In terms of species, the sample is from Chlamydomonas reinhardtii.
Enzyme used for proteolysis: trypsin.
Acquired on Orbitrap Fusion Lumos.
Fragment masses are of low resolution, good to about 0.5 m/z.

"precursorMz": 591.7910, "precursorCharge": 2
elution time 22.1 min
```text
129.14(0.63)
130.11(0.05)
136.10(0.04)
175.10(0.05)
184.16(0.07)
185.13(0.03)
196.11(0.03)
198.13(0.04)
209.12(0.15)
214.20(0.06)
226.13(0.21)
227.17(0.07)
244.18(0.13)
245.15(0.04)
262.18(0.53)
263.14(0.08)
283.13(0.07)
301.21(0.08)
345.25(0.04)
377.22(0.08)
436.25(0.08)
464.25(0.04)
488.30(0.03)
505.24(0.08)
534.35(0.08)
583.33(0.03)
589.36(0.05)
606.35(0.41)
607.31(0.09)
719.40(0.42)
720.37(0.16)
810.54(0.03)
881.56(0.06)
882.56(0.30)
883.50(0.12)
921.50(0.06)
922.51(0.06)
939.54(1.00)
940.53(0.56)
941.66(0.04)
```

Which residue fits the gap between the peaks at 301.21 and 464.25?
The step is 163.04; tyrosine (Y) has residue mass 163.06 and matches it.

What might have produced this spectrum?
DKGYLTQDSR [near certain, 99%]

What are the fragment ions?
136.10 Y immonium; 175.10 y1; 226.13 b2-H2O; 244.18 b2; 262.18 y2; 283.13 b3-H2O; 301.21 b3; 377.22 y3; 436.25 a4; 464.25 b4; 488.30 y4-NH3; 505.24 y4; 534.35 y9++; 589.36 y5-NH3; 606.35 y5; 607.31 y5 13C; 719.40 y6; 720.37 y6 13C; 882.56 y7; 883.50 y7 13C; 922.51 y8-NH3; 939.54 y8; 940.53 y8 13C

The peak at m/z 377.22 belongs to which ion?
m/z 377.22 represents y3, namely the last 3 residues (DSR), charge 1+.